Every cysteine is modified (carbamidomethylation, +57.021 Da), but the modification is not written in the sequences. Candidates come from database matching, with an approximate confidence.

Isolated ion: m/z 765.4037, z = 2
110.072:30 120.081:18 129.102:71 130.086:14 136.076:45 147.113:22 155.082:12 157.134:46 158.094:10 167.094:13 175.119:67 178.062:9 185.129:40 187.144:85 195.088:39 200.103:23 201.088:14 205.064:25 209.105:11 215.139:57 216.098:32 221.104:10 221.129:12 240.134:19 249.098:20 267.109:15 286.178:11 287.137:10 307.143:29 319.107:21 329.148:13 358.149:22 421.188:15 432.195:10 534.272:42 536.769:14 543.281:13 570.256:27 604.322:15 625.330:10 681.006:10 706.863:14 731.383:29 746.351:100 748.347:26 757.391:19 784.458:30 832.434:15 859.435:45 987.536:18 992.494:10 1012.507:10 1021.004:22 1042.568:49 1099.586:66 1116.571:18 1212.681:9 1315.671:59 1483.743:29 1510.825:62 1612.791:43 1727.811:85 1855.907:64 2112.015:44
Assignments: 147.113 y1 +K, 307.143 y2 +C, 421.188 y3 +N, 534.272 y4 +L, 746.351 y6 +PD, 859.435 y7 +L, 987.536 y8 +K, 1116.571 y9 +E, 1315.671 y11 +AQ, 215.139 b2 +TI, 286.178 b3 +A, 543.281 b5 +QE, 784.458 b7 +KL, 129.102 y1-H2O, 130.086 y1-NH3, 187.144 a2, 329.148 internal-AQE
Peptide call: TIAQEKLPDLNCK
P(correct): 99%
Modified residues: only the fixed ones | Calculated monoisotopic mass: 1528.7919 Da | Precursor error: +0.6 ppm | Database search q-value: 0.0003 | Measured neutral mass: 1528.793 Da

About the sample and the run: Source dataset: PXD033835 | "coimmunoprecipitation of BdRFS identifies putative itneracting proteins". Sample species: Brachypodium distachyon. Recorded for this sample: material: leaf; health: healthy; extract: co-immunoprecipitation eluate, in-gel trypsin digest. Enzyme: trypsin. Tandem mass spectra were obtained on Q Exactive HF. Fragment m/z values are singly charged equivalents where a charge could be assigned, and as recorded otherwise.